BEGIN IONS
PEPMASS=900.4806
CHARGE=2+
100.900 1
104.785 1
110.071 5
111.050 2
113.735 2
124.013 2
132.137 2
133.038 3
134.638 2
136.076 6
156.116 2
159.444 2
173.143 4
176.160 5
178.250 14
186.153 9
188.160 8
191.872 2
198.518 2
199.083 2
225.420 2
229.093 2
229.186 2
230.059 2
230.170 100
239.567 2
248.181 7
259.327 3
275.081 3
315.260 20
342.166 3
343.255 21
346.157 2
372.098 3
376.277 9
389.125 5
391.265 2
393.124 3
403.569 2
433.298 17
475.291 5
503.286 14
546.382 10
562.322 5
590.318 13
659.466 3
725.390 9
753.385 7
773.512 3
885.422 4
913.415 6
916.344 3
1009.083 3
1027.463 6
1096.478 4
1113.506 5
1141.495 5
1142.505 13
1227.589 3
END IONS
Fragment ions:
230.170 → tag ion
343.255 → b(1)
315.260 → a(1)
433.298 → y(2)
503.286 → b(2)
590.318 → b(3)
546.382 → y(3)
376.277 → y(1)
725.390 → a(4)
753.385 → b(4)
913.415 → b(5)
136.076 → imm Y
1027.463 → b(6)
475.291 → a(2)
389.125 → C(+57.02)NN internal
1113.506 → a(7)
562.322 → a(3)
1141.495 → b(7)
885.422 → a(5)
659.466 → y(4)
773.512 → y(5)
Leading candidate: (+229.16)-IC(+57.02)SYC(+57.02)NNILGK(+229.16)
Assignment confidence: 99%
Modifications: a TMT 6/10/11-plex tag on the N-terminus, carbamidomethylation on C2, carbamidomethylation on C5 and a TMT 6/10/11-plex tag on K11
Molecular formula: C72[13C]8H132N18[15N]2O22S2
Calculated monoisotopic mass: 1798.9476 Da
Mass error: -0.5 ppm
Source protein: LIM domain only protein 7 (LMO7, Q8WWI1)
Location: 1613-1623
Observed mass: 1798.947 Da
Residues the ladder does not order: none

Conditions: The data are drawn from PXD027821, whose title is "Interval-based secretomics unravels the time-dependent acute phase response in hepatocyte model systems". The sample originates from Homo sapiens. The study measures time-resolved protein secretion of the hepatocyte cell lines HepG2 and HepaRG after acute-phase stimulation with IL1b or IL6, using short serum-free collection windows over several days. It also tests ADAM and matrix metalloprotease inhibitors, such as TAPI-0, for their effect on cell surface shedding. Samples were multiplexed with TMT labels. Recorded for this sample: material: secretome (cell culture supernatant). Proteolysis was carried out with trypsin. These spectra were measured on Q Exactive.